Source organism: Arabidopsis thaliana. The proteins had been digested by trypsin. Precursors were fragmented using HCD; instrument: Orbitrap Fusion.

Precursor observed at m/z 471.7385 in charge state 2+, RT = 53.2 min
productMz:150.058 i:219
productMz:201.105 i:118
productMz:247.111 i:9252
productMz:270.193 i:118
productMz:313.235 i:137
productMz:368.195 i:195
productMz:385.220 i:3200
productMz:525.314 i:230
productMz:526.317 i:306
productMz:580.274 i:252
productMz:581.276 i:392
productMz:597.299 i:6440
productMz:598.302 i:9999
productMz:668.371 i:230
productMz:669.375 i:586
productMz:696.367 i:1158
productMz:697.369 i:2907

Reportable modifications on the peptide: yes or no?
No reportable modification.

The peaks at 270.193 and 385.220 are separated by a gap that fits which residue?
Here the gap is 115.027, a match for aspartate (D) with its residue mass of 115.027.

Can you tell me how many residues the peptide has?
8 residues in total.

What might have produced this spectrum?
RLDPDVPM
Posterior probability: 0.99
Close rivals: none close

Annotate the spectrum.
  150.058 y1
  247.111 y2
  270.193 b2
  368.195 b3-17
  385.220 b3
  580.274 b5-17
  597.299 b5
  668.371 a6
  696.367 b6